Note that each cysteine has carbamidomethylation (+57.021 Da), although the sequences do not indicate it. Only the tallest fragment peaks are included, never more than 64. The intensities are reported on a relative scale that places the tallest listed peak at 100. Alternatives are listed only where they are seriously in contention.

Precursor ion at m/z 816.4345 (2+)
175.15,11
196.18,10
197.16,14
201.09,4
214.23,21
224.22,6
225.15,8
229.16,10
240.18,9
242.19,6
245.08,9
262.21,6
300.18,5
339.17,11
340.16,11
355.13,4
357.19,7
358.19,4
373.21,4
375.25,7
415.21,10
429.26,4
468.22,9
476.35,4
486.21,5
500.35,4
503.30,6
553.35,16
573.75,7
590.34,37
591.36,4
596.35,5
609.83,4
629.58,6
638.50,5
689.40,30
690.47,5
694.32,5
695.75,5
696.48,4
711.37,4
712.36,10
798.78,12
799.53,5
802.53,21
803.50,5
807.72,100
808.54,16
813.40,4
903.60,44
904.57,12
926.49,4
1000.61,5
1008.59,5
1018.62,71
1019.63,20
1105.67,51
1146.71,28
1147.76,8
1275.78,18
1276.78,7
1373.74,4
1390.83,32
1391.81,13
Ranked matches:
#1 QLDEKDTLVSQLSR, 99%
Modifications: none
Formula: C68H118N20O26
Bonds covered: 12 of 13
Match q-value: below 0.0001
Protein's organism: Homo sapiens
Order not shown by the fragments: Q1-L2
Assignments: y1+ at 175.15 | y2+ at 262.21 | y3+ at 375.25 | y4+ at 503.30 | y5+ at 590.34 | y6+ at 689.40 | y7+ at 802.53 | y8+ at 903.60 | y9+ at 1018.62 | y10+ at 1146.71 | y11+ at 1275.78 | y11++ at 638.50 | y12+ at 1390.83 | b2+ at 242.19 | b3+ at 357.19 | b4+ at 486.21 | y2-NH3+ at 245.08 | y9-H2O+ at 1000.61 | y12-NH3+ at 1373.74 | b2-H2O+ at 224.22 | b2-NH3+ at 225.15 | b3-H2O+ at 339.17 | b4-H2O+ at 468.22 | b5-H2O+ at 596.35 | b6-H2O+ at 711.37 | b6-NH3+ at 712.36 | b7-NH3+ at 813.40 | b8-NH3+ at 926.49 | a2+ at 214.23 | prec-H2O++ at 807.72 | y5+ 13C at 591.36 | y6+ 13C at 690.47 | y7+ 13C at 803.50 | y8+ 13C at 904.57 | y9+ 13C at 1019.63 | y10+ 13C at 1147.76 | y11+ 13C at 1276.78 | y12+ 13C at 1391.81

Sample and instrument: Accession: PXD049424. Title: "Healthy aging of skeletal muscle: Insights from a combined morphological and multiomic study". Sample organism: Homo sapiens. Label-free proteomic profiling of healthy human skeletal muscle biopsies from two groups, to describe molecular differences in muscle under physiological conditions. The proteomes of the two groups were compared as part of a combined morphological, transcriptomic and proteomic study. Recorded for this sample: material: skeletal muscle biopsy; clinical group: healthy (no neuromuscular disorder); extract: whole tissue protein lysate, tryptic digest. Enzymatic digestion was performed using trypsin. The mass spectrometer used was Orbitrap Fusion Lumos, with HCD as the fragmentation method. Fragments were measured at unit resolution, so match them within 0.5 m/z.